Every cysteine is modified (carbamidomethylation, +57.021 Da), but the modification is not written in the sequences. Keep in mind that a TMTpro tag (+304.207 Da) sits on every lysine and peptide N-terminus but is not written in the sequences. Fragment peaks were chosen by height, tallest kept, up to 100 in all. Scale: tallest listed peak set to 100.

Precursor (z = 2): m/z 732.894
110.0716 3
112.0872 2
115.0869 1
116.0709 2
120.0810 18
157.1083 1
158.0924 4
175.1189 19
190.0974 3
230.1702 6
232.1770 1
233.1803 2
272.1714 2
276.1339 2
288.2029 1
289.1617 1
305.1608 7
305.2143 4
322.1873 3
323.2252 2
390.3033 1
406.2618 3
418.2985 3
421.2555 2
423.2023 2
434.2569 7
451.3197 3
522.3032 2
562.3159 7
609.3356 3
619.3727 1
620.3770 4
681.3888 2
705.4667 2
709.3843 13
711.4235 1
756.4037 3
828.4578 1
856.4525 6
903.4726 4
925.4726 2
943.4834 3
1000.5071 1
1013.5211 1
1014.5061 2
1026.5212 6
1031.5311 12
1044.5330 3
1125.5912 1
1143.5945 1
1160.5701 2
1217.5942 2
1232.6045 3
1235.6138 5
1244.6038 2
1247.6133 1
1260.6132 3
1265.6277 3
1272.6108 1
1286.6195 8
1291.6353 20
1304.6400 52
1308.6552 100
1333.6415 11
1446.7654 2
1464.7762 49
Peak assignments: {"y1+": 175.1189, "y2+": 322.1873, "y3+": 421.2555, "y4+": 522.3032, "y5+": 609.3356, "y6+": 756.4037, "y7+": 903.4726, "y8+": 1031.5311, "b1+": 434.2569, "b2+": 562.3159, "b3+": 709.3843, "b4+": 856.4525, "b5+": 943.4834, "b6+": 1044.5330, "b7+": 1143.5945, "y1-H2O+": 157.1083, "y1-NH3+": 158.0924, "y8-H2O+": 1013.5211, "y8-NH3+": 1014.5061, "b5-H2O+": 925.4726, "b6-H2O+": 1026.5212, "b7-H2O+": 1125.5912, "a1+": 406.2618, "a3+": 681.3888, "a4+": 828.4578, "parent+": 1464.7762, "QFF internal": 423.2023, "imm R-NH3": 112.0872, "imm F": 120.0810, "intact tag": 305.2143}
Best candidate: EQFFSTVFR
Est. probability: 0.99
Lower-ranked matches: n/a
Elemental formula: C63[13C]7H102N14[15N]2O18; Matched intensity: 42%; Bond coverage: 8 of 8; Protein: tRNA wybutosine-synthesizing protein 5 (TYW5, A0A9F2R0H0); Residues: 139-147; Neutral mass: 1463.773 Da; Order taken from the database: none

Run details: The sample originates from Python bivittatus. Experimental condition: material: heart ventricle tissue; mixed: pooled feeding timepoints (TMT multiplex). Protein digestion was performed with trypsin. Mass spectrometer used: Q Exactive HF-X. Charge deconvolution was applied to those fragments whose charge was readable.